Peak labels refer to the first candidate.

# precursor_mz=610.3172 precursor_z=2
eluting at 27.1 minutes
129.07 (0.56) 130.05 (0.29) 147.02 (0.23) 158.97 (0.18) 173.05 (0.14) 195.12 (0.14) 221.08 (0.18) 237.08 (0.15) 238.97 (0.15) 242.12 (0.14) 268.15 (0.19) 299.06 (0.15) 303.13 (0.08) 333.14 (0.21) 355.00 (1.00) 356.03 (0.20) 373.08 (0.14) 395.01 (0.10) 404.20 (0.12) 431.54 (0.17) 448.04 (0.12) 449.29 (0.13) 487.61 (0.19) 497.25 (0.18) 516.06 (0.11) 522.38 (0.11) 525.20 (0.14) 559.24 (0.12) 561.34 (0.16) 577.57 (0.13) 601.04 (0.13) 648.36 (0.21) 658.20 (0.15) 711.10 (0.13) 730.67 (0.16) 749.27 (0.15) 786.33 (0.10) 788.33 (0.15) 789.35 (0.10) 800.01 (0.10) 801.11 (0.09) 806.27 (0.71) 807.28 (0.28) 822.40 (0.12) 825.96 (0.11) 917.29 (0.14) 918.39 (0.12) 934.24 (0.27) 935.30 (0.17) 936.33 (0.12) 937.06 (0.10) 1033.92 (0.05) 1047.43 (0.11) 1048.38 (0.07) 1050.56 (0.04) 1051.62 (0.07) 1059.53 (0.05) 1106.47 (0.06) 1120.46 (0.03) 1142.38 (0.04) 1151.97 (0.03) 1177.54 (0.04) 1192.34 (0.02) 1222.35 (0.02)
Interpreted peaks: {"y3": 333.14, "y4": 448.04, "y5": 561.34, "y6": 648.36, "y7": 749.27, "y8": 806.27, "y9": 934.24, "y10": 1047.43, "b2": 173.05, "y8-H2O": 788.33, "y9-NH3": 917.29, "b3-H2O": 268.15, "precursor-H2O++": 601.04, "y8 isotope": 807.28, "y9 isotope": 935.30, "y10 isotope": 1048.38}
Interpretation: ATLQGTSLDTGR [firm, 99%]
Mods: none
Calculated mass: 1218.6204 Da
Error: -0.5 ppm
Matched intensity: 32%
Cleavages seen: 8 of 11
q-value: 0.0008
Residues the ladder does not order: A1-T2, T10-R12

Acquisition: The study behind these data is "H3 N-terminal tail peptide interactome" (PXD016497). This one is from Xenopus laevis. Conditions of this sample: material: egg extract; extract: biotinylated H3.3 N-terminal tail peptide pull-down, streptavidin beads. Protein cleavage by trypsin. Fragmentation: HCD; instrument: Orbitrap Fusion. Fragment tolerance: 0.5 m/z.